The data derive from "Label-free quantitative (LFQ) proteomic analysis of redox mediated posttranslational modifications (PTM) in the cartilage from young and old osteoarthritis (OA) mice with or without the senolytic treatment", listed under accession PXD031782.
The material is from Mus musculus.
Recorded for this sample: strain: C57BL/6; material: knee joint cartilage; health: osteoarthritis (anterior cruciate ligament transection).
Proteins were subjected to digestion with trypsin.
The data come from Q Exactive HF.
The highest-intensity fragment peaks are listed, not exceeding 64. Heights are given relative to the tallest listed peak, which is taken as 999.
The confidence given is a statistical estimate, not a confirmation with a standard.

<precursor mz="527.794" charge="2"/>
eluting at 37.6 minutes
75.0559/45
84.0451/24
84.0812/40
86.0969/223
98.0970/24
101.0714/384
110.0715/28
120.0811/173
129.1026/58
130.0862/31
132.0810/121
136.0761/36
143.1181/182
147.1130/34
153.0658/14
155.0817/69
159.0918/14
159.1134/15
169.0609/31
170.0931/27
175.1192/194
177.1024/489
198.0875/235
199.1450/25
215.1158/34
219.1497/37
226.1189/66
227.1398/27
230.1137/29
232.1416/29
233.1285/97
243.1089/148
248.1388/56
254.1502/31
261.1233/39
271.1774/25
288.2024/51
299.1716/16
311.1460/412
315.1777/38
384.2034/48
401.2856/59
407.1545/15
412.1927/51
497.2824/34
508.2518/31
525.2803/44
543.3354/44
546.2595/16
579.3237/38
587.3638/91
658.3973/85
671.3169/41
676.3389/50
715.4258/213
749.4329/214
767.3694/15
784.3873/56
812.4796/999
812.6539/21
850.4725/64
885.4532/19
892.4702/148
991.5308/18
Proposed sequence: (cam)-ANPGAWILR - 70%
Neutral mass: 1053.573 Da
Matched peaks:
812.4796: y7
101.0714: a1
86.0969: imm L/I
715.4258: y6
175.1192: y1
243.1089: b2
587.3638: y4
658.3973: y5
155.0817: internal-PG
226.1189: internal-PGA
401.2856: y3
288.2024: y2
525.2803: internal-PGAWI
215.1158: a2
271.1774: y2-NH3
767.3694: b7
159.0918: imm W